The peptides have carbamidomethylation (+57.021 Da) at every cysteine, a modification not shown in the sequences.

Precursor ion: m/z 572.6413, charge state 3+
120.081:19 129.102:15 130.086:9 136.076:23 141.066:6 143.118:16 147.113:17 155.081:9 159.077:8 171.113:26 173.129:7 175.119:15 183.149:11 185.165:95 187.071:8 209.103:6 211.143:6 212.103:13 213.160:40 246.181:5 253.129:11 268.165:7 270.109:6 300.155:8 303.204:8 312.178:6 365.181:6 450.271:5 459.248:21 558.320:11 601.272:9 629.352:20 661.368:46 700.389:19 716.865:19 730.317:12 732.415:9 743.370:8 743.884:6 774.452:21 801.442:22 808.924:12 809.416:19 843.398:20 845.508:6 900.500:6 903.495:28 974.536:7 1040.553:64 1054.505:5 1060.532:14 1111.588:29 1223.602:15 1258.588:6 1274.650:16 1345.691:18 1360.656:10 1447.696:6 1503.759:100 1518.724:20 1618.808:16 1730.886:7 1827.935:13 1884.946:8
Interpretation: VLASAYAHELPNFGVK
Estimated confidence: 99%
Mods: none
Calculated monoisotopic mass: 1714.9043 Da
Precursor error: -1.3 ppm
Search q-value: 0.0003
Protein: Large ribosomal subunit protein uL18 (NEMVEDRAFT_v1g179973, A7RMX8)
Observed mass: 1714.902 Da
Order not shown by the fragments: P11-N12
Peak labels: 120.081 (immonium F) | 129.102 (y1-H2O) | 130.086 (y1-NH3) | 136.076 (immonium Y) | 141.066 (internal AS-H2O) | 147.113 (y1) | 159.077 (internal AS) | 183.149 (internal LP-CO) | 185.165 (a2) | 209.103 (internal AH) | 211.143 (internal LP) | 212.103 (internal PN) | 213.160 (b2) | 246.181 (y2) | 303.204 (y3) | 450.271 (y4) | 661.368 (y6) | 716.865 (y13++) | 774.452 (y7) | 808.924 (y15++) | 903.495 (y8) | 1040.553 (y9) | 1111.588 (y10) | 1274.650 (y11) | 1345.691 (y12) | 1503.759 (y14)

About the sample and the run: The biological source of the sample is Nematostella vectensis. Peptides were produced with trypsin as the protease. The data come from Q Exactive. The software merged each recognised isotope cluster into one peak at charge 1.